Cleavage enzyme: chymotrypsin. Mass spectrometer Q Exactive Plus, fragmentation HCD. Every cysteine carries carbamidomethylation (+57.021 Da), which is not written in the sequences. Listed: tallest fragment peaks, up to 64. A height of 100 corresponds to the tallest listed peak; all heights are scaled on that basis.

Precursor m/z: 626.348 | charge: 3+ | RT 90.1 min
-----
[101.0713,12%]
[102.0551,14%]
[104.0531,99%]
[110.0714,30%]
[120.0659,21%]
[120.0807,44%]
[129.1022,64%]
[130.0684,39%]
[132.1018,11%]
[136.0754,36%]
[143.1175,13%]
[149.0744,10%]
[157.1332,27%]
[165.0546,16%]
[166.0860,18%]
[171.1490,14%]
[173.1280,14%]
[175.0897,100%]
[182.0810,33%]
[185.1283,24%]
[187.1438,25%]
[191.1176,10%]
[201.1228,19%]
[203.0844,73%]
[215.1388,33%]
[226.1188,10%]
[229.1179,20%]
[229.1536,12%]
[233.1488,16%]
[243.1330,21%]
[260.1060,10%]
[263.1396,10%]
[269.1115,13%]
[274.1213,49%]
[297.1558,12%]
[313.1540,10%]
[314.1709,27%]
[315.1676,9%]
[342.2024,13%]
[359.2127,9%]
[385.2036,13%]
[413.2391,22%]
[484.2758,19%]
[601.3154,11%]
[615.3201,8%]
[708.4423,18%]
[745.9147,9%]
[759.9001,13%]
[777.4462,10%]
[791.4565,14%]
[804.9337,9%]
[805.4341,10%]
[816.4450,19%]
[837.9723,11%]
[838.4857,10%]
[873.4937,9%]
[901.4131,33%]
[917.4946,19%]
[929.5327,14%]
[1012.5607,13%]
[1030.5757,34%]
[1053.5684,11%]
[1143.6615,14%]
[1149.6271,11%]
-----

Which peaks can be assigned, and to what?
120.0659 [y1 +T] | 233.1488 [y2 +I] | 1149.6271 [y10] | 745.9147 [y13++ +EVI] | 837.9723 [y15++ +AI] | 873.4937 [y16++ +A] | 203.0844 [b2 +MA] | 274.1213 [b3 +A] | 615.3201 [b6 +IEV] | 102.0551 [y1-H2O] | 215.1388 [y2-H2O] | 816.4450 [y7-NH3] | 1030.5757 [y9-H2O] | 175.0897 [a2] | 314.1709 [internal AIE] | 342.2024 [internal IEV] | 385.2036 [internal AAIE] | 413.2391 [internal AIEV] | 104.0531 [imm M]

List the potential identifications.
MAAIEVITSKEKEITIT, confident, 99%

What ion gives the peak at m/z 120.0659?
At m/z 120.0659 the ion is y1, which denotes the last residue (T), charge 1+.

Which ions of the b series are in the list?
b2, b3 and b6.

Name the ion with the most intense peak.
The peak at m/z 175.0897 is the ion a2, which here means the first 2 residues (MA), charge 1+, minus CO.

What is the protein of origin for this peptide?
Sodium/calcium exchanger 2 (SLC8A2, Q9UPR5), residues 94 to 110.